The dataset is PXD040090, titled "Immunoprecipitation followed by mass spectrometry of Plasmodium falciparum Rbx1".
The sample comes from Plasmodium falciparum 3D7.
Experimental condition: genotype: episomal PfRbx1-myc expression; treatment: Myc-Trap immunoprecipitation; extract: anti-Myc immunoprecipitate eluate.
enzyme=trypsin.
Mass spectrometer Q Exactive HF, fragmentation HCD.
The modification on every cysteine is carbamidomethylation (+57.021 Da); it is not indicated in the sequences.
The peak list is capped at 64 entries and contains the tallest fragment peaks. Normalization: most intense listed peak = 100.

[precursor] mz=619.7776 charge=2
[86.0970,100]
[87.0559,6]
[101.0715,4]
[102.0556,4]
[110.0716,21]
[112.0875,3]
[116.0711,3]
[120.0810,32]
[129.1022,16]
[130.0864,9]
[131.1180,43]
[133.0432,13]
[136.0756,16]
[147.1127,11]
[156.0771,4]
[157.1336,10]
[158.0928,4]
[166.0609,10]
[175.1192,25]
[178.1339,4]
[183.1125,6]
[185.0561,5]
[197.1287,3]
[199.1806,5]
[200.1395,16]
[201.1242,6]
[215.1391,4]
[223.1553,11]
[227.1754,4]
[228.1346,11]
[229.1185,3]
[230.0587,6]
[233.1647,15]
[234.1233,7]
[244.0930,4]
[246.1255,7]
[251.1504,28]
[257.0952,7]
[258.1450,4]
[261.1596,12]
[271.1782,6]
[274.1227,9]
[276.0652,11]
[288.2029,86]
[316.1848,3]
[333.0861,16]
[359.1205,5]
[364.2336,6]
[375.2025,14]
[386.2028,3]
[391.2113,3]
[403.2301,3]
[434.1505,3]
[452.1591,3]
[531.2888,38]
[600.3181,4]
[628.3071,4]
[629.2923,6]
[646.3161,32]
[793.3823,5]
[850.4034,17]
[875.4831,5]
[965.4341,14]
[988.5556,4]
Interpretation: LCDGFN(+0.98)GADLR, confident
Calculated mass: 1237.5397 Da; Precursor error: +0.7 ppm; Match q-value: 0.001; Source protein: 26S protease regulatory subunit 10B, putative (PF3D7_1306400, Q8IEQ1); Observed mass: 1237.541 Da; Stretches of unproven order: L1-C2, G7-A8
Assigned peaks:
[86.0970,100] "immonium L/I"
[87.0559,6] "?"
[101.0715,4] "?"
[102.0556,4] "?"
[110.0716,21] "?"
[112.0875,3] "immonium R-NH3"
[116.0711,3] "?"
[120.0810,32] "immonium F"
[129.1022,16] "?"
[130.0864,9] "?"
[131.1180,43] "?"
[133.0432,13] "immonium C(cam)"
[136.0756,16] "?"
[147.1127,11] "?"
[156.0771,4] "?"
[157.1336,10] "?"
[158.0928,4] "y1-NH3"
[166.0609,10] "?"
[175.1192,25] "y1"
[178.1339,4] "?"
[183.1125,6] "?"
[185.0561,5] "?"
[197.1287,3] "?"
[199.1806,5] "?"
[200.1395,16] "?"
[201.1242,6] "DL-CO internal"
[215.1391,4] "?"
[223.1553,11] "?"
[227.1754,4] "?"
[228.1346,11] "?"
[229.1185,3] "DL internal"
[230.0587,6] "?"
[233.1647,15] "?"
[234.1233,7] "?"
[244.0930,4] "N(+0.98)GA internal"
[246.1255,7] "a2"
[251.1504,28] "?"
[257.0952,7] "?"
[258.1450,4] "?"
[261.1596,12] "?"
[271.1782,6] "y2-NH3"
[274.1227,9] "b2"
[276.0652,11] "CD internal"
[288.2029,86] "y2"
[316.1848,3] "?"
[333.0861,16] "CDG internal"
[359.1205,5] "N(+0.98)GAD internal"
[364.2336,6] "?"
[375.2025,14] "?"
[386.2028,3] "y3-NH3"
[391.2113,3] "?"
[403.2301,3] "y3"
[434.1505,3] "?"
[452.1591,3] "?"
[531.2888,38] "y5"
[600.3181,4] "?"
[628.3071,4] "y6-H2O"
[629.2923,6] "y6-NH3"
[646.3161,32] "y6"
[793.3823,5] "y7"
[850.4034,17] "y8"
[875.4831,5] "?"
[965.4341,14] "y9"
[988.5556,4] "?"